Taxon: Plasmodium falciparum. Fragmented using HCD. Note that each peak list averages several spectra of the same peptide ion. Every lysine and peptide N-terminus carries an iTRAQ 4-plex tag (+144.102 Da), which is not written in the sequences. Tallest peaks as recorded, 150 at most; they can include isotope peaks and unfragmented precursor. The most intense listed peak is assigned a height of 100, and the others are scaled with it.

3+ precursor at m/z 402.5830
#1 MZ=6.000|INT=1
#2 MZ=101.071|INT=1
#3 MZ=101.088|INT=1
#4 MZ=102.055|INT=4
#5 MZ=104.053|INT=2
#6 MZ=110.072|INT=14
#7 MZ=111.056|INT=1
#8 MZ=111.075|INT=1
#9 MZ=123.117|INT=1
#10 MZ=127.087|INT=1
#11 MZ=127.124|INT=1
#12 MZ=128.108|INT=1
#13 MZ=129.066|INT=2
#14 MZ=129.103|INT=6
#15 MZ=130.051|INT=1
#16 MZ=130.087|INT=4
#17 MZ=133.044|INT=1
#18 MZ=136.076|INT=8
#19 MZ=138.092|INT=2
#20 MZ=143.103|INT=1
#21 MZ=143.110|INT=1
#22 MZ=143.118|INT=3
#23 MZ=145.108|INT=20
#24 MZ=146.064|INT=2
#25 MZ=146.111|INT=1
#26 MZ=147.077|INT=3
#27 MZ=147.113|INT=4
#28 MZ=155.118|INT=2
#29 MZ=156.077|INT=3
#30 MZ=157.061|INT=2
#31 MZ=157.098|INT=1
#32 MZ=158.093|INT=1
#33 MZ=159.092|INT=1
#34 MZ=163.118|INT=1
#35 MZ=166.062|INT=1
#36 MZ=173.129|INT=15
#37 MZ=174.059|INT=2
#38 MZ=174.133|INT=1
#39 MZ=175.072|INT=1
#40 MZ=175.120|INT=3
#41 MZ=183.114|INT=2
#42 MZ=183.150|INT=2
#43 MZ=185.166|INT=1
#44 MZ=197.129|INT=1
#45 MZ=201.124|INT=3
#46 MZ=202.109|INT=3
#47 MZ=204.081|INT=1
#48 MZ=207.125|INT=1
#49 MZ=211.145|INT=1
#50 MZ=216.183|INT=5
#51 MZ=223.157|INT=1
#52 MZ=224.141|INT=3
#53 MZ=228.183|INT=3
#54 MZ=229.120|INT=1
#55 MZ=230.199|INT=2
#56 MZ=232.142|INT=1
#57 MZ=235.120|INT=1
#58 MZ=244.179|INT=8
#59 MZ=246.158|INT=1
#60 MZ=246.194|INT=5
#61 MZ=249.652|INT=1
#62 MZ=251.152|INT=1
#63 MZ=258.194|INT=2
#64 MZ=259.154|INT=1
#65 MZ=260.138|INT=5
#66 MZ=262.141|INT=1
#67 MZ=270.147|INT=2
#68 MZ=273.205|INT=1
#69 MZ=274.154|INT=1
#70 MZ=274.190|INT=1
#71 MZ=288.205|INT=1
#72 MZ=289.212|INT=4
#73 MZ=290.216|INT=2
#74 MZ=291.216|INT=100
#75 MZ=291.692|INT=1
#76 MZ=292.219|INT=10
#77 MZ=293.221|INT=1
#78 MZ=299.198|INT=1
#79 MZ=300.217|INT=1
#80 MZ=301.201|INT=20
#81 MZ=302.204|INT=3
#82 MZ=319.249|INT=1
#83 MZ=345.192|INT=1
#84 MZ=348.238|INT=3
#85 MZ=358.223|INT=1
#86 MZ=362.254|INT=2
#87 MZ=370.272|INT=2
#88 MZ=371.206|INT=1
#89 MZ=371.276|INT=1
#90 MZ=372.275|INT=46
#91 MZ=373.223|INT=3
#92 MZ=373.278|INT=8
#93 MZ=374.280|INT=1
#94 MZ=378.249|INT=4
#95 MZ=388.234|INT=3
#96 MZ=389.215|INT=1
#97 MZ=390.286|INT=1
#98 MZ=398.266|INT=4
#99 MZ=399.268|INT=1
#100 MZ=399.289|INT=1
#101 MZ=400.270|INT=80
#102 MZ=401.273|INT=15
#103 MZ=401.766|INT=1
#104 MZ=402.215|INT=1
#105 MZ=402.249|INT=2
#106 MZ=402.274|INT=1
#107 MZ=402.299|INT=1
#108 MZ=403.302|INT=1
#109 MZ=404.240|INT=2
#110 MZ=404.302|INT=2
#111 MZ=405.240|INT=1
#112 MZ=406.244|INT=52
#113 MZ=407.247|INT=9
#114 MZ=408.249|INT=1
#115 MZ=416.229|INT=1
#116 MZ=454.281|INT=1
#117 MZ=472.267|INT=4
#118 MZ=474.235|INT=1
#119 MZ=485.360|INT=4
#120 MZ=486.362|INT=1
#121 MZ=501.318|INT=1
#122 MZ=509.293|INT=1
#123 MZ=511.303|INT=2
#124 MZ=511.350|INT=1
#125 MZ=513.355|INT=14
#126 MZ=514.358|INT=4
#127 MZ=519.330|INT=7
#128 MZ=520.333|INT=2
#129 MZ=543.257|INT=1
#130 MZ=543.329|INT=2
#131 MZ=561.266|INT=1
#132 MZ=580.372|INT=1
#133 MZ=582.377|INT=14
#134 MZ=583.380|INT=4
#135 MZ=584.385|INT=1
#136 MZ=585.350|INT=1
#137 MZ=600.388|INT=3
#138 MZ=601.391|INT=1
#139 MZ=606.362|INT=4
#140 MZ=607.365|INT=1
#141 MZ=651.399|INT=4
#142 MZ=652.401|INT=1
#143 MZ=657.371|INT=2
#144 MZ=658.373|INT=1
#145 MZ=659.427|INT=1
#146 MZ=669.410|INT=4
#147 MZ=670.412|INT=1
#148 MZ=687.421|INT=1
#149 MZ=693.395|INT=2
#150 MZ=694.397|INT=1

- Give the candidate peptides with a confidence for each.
  VGVISSIDK
Confidence: 99%

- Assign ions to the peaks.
  129.10: GV-CO internal; 145.11: whole tag; 146.11: whole tag iso1; 147.08: SS-CO internal; 157.06: SS-H2O internal; 157.10: GV internal; 173.13: IS-CO internal; 174.13: IS-CO internal iso1; 175.07: SS internal; 183.11: IS-H2O internal; 201.12: IS internal; 216.18: a1; 229.12: ID internal; 244.18: b1; 273.21: a2; 274.19: y1-NH3; 291.22: y1; 292.22: y1 iso1; 293.22: y1 iso2; 301.20: b2; 302.20: b2 iso1; 372.28: a3; 373.28: a3 iso1; 374.28: a3 iso2; 388.23: y2-H2O; 389.22: y2-NH3; 400.27: b3; 401.27: b3 iso1; 406.24: y2; 407.25: y2 iso1; 408.25: y2 iso2; 485.36: a4; 486.36: a4 iso1; 501.32: y3-H2O; 513.36: b4; 514.36: b4 iso1; 519.33: y3; 520.33: y3 iso1; 582.38: b5-H2O; 583.38: b5-H2O iso1; 584.39: b5-H2O iso2; 600.39: b5; 601.39: b5 iso1; 606.36: y4; 607.37: y4 iso1; 659.43: a6; 669.41: b6-H2O; 670.41: b6-H2O iso1; 687.42: b6; 693.40: y5; 694.40: y5 iso1

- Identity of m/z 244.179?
  m/z 244.179, ion b1, the first residue (V), charge 1+.

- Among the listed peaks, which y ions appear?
  y1, y2, y3, y4 and y5.